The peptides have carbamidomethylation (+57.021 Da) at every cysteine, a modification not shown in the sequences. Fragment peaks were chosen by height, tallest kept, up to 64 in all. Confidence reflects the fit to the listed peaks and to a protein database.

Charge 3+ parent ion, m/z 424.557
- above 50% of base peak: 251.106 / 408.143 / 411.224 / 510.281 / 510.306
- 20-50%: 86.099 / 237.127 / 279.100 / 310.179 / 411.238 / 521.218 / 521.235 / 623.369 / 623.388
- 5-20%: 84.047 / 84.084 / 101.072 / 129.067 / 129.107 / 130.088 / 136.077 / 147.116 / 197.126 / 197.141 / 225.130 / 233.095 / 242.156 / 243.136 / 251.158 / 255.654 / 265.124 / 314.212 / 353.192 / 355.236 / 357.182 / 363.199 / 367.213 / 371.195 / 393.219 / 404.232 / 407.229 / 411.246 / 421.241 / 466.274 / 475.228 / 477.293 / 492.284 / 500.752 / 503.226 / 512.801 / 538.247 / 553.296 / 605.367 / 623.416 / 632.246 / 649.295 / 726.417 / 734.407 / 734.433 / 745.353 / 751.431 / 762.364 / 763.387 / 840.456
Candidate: DYELQLVTYK [high, 99%]
Calculated monoisotopic mass: 1270.6445 Da; Explained intensity: 62%; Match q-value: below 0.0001; Organism: Homo sapiens; Observed mass: 1270.649 Da; Stretches of unproven order: D1-Y2
Assignments: 147.116 = y1, 310.179 = y2, 411.224 = y3, 510.306 = y4, 255.654 = y4²⁺, 623.369 = y5, 751.431 = y6, 279.100 = b2, 408.143 = b3, 521.218 = b4, 649.295 = b5, 762.364 = b6, 130.088 = y1-NH3, 393.219 = y3-H2O, 492.284 = y4-H2O, 605.367 = y5-H2O, 734.407 = y6-NH3, 367.213 = y6-H2O²⁺, 503.226 = b4-H2O, 632.246 = b5-NH3, 745.353 = b6-NH3, 251.106 = a2, 243.136 = EL internal, 314.212 = LVT internal, 355.236 = LQL internal, 371.195 = ELQ internal, 86.099 = Imm-L/I, 101.072 = Imm-Q, 136.077 = Imm-Y

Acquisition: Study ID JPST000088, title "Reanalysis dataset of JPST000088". The sample was taken from Homo sapiens. Raw data were re-searched with three search engines and a combined score under target-decoy FDR control. Runs are repeated analyses of the same fibroblast line, with no experimental groups. Protease: trypsin. Source instrument: TripleTOF 5600.